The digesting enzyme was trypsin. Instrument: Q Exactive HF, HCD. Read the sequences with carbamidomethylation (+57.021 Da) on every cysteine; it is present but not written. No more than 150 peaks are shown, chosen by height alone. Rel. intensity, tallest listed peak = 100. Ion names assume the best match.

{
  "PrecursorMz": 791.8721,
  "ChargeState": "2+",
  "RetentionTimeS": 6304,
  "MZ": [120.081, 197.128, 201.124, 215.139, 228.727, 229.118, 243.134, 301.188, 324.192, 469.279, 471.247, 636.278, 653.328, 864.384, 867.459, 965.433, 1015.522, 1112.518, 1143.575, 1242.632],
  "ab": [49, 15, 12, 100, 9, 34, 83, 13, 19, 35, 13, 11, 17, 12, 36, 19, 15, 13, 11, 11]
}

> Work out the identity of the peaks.
215.139 = a(2) | 243.134 = b(2) | 120.081 = imm. F | 867.459 = y(9)-H3PO4 | 469.279 = y(5) | 229.118 = int VE | 324.192 = b(3)-H2O | 965.433 = y(9) | 653.328 = y(7)-H3PO4 | 1112.518 = y(10) | 471.247 = b(4) | 301.188 = y(3) | 201.124 = int VE-CO | 864.384 = y(8) | 1143.575 = y(11)-H3PO4 | 1242.632 = y(12)-H3PO4 | 636.278 = y(6)

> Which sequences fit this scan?
EIVEFTIDS[+79.9663]PAGPK - very strong

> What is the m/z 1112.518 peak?
m/z 1112.518 = y(10); the last 10 residues (FTIDSPAGPK), charge 1+.